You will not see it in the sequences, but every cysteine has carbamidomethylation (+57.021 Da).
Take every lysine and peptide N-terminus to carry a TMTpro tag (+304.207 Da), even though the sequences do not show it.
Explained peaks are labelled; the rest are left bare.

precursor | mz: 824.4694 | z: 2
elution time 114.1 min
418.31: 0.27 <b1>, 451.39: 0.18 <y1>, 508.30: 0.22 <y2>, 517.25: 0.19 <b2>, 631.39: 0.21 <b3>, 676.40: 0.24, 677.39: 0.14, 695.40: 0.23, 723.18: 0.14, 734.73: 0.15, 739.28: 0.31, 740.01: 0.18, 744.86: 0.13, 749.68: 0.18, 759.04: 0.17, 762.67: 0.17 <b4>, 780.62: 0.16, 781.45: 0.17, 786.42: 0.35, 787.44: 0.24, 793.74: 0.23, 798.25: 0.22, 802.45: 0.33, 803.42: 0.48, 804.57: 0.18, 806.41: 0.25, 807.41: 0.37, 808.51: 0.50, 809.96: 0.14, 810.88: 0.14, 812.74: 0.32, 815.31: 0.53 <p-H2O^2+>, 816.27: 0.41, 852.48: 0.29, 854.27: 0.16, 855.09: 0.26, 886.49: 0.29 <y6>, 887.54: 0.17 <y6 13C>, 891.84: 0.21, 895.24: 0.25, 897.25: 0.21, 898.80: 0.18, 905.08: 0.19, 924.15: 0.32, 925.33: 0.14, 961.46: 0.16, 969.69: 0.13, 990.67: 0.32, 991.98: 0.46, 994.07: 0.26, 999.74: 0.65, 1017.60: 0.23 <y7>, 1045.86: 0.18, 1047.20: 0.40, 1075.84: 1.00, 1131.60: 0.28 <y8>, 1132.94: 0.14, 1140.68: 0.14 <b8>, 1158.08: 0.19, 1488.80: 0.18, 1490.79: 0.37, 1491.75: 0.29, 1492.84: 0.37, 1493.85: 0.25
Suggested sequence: LVNMGGYTGK (98%)
Elemental formula: C61[13C]14H124N14[15N]4O20S
Monoisotopic mass: 1646.9311 Da
Precursor error: -4.2 ppm
Explained intensity: 17%
Measured neutral mass: 1646.924 Da
Order taken from the database: G5-T8

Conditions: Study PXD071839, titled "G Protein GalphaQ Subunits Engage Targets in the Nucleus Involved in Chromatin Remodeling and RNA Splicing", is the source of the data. Species of origin: Homo sapiens. Conditions of this sample: strain: HEK293A; material: cells; extract: streptavidin pulldown of biotinylated proteins; multiplexed conditions: Galphaq(Q209L)-TurboID, Galphaq(wild type)-TurboID, TurboID-CaaX control. Proteolysis: trypsin. Mass spectrometer Orbitrap Fusion, fragmentation CID. Expect fragment mass errors of up to 0.5 m/z.